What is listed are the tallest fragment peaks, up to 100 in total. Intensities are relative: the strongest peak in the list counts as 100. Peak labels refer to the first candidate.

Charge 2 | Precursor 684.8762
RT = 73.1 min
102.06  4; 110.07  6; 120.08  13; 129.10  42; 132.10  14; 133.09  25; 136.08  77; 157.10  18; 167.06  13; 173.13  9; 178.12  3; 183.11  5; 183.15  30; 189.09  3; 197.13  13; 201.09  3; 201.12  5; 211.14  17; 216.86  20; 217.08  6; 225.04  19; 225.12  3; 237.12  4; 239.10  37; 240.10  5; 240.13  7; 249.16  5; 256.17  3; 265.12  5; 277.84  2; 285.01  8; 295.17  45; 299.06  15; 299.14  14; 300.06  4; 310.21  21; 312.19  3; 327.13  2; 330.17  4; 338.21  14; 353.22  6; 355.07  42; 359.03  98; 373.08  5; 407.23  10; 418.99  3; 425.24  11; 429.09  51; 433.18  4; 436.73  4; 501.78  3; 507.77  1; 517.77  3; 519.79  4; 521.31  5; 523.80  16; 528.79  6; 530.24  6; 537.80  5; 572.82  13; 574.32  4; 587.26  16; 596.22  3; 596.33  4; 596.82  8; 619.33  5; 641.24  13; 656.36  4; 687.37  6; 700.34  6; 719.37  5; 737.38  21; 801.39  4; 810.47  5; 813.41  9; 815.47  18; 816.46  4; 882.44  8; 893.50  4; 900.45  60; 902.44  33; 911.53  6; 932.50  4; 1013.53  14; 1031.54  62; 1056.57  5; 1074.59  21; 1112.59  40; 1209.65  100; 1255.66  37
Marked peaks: 136.08 = Y immonium | 1031.54 = y8 | 295.17 = y2 | 1074.59 = b9 | 310.21 = a3 | 815.47 = y6 | 132.10 = y1 | 338.21 = b3 | 1013.53 = y8-H2O | 197.13 = a2 | 572.82 = y9(2+) | 425.24 = b4 | 407.23 = b4-H2O | 911.53 = b8 | 528.79 = b9-H2O(2+) | 687.37 = y5 | 619.33 = b10(2+) | 1056.57 = b9-H2O | 537.80 = b9(2+) | 521.31 = KKTY internal | 810.47 = b7 | 893.50 = b8-H2O | 102.06 = E immonium | 225.12 = b2 | 507.77 = y8-NH3(2+)
Match: (pyro)-QLISEKKTYYL
Est. probability: 0.99
Modifications: cyclisation to pyroglutamate on the N-terminus
Mass error: +3.1 ppm
Explained intensity: 28%
Protein match: Pleckstrin homology domain-containing family H member 1 (PLEKHH1, Q9ULM0)
Taxon: Homo sapiens
Measured neutral mass: 1367.738 Da
Stretches of unproven order: Q1-L2

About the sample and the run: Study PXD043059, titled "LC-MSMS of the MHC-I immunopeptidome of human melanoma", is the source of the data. The material is from Homo sapiens. Enzyme field: none; sample not digested. Instrument = orbitrap.